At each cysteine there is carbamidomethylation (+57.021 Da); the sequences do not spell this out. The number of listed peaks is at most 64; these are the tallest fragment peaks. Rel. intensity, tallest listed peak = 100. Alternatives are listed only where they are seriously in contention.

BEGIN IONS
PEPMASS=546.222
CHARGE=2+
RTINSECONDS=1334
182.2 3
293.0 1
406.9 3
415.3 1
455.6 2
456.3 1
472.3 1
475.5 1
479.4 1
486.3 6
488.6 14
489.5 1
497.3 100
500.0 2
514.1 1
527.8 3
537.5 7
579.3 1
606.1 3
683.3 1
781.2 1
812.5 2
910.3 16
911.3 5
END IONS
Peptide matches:
1. KASQAS(ph)QEY (99%)
Modified residues: phosphorylation on S6
Chemical formula: C42H67N12O20P
Calculated mass: 1090.4332 Da
Intensity explained: 81%
Cleavages seen: 2 of 8
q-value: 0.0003
From protein: Histone H2AX (H2ax, P27661)
Protein positions: 135-143
Protein's organism: Mus musculus
Order not shown by the fragments: K1-A5, S6-E8
Fragment assignments: b8-98^2+ (406.9), b5 (486.3), prec-98^2+ (497.3), prec-18^2+ (537.5), y5-98 (579.3), y4 (606.1), b7-98 (683.3), b8-98 (812.5), b8 (910.3), b8 13C (911.3)

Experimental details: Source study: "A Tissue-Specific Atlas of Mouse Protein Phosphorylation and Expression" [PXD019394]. The biological material was derived from Mus musculus. The sample: run type: fraction series; material: testis; extract: phosphopeptides, SCX-IMAC enrichment; fraction: 6. The protease used was trypsin. The peptide ions were fragmented by CID; the mass spectrometer was LTQ Orbitrap. MS2 resolution: low (0.5 m/z tolerance).